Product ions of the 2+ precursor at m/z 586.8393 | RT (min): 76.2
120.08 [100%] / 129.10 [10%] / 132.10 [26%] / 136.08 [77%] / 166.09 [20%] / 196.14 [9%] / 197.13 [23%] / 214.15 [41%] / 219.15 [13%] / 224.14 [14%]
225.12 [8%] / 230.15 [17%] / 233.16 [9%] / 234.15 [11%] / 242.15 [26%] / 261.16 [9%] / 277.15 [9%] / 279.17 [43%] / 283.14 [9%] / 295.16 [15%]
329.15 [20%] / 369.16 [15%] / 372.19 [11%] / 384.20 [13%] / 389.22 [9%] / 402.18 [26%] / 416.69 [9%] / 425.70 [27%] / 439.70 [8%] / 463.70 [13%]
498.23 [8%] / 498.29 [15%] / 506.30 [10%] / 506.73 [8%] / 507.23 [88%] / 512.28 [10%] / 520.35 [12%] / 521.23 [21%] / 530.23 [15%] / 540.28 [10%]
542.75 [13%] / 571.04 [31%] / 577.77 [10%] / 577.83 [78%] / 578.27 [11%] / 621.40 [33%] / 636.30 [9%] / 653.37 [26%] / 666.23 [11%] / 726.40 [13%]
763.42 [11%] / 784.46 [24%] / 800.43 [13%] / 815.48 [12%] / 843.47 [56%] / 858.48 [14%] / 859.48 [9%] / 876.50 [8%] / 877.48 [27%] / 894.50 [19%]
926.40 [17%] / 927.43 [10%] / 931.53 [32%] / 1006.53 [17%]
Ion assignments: 132.10 (y1 +L), 279.17 (y2 +F), 520.35 (y4 +KI), 621.40 (y5 +T), 784.46 (y6 +Y), 931.53 (y7 +F), 242.15 (b2 +QL), 389.22 (b3 +F), 894.50 (b7), 261.16 (y2-H2O), 224.14 (b2-H2O), 225.12 (b2-NH3), 372.19 (b3-NH3), 636.30 (b5-NH3), 763.42 (b6-H2O), 876.50 (b7-H2O), 877.48 (b7-NH3), 512.28 (b8-H2O²⁺), 214.15 (a2), 577.83 (p-H2O²⁺), 230.15 (int. TK), 506.30 (int. YTKI), 540.28 (int. FYTK), 120.08 (imm. F), 136.08 (imm. Y)
First choice: QLFYTKIFL - confident
Modifications: none | Mass error: -0.1 ppm | Explained intensity: 49% | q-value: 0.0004 | Protein: Procollagen-lysine,2-oxoglutarate 5-dioxygenase 1 (PLOD1, Q02809) | Protein positions: 180-188 | Neutral mass: 1171.664 Da | Stretches of unproven order: Q1-L2, K6-I7

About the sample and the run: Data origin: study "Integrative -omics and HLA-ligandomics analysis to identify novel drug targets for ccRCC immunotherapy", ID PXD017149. Source organism: Homo sapiens. Conditions of this sample: material: tumor tissue; clinical group: clear cell renal cell carcinoma; extract: HLA class I peptides (W6/32 immunoprecipitation). The spectra come from peptides that were not subjected to protease digestion. Spectra from LTQ Orbitrap, fragmentation method HCD.